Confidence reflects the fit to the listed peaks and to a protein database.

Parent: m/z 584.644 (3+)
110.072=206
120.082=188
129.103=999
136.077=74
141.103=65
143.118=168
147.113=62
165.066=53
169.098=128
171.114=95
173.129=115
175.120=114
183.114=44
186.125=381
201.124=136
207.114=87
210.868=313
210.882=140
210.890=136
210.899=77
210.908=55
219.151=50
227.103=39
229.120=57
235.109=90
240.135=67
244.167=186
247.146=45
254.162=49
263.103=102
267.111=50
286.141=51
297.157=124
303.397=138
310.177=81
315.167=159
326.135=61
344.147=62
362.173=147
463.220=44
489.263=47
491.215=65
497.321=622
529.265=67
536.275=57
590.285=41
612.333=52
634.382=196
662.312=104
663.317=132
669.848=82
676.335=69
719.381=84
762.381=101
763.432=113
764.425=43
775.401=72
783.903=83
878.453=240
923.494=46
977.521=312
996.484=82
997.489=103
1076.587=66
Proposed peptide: GKEVDFVVDEHPRPK (prob. 0.99)
Chemical formula: C78H122N22O24 | Monoisotopic mass: 1750.9002 Da | Cleavages seen: 11 of 14 | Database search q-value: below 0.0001
Peak labels:
* 110.072 = Imm-H
* 120.082 = Imm-F
* 129.103 = y1-H2O
* 147.113 = y1
* 169.098 = b2-NH3
* 186.125 = b2
* 201.124 = EV-CO internal
* 219.151 = FV-CO internal
* 229.120 = EV internal
* 235.109 = DF-CO internal
* 244.167 = y2
* 247.146 = FV internal
* 254.162 = PR internal
* 263.103 = DF internal
* 267.111 = EH internal
* 297.157 = b3-H2O
* 315.167 = b3
* 326.135 = EVD-H2O internal
* 344.147 = EVD internal
* 362.173 = VDF internal
* 489.263 = y8++
* 491.215 = EVDF internal
* 497.321 = y4
* 529.265 = b5
* 612.333 = y10++
* 634.382 = y5
* 669.848 = y11++
* 676.335 = b6
* 719.381 = y12++
* 775.401 = b7
* 783.903 = y13++
* 878.453 = y7
* 977.521 = y8
* 1076.587 = y9

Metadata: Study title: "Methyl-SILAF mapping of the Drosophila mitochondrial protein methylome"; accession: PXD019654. The sample originates from Drosophila melanogaster. enzyme=trypsin. Which fragmentation method? HCD.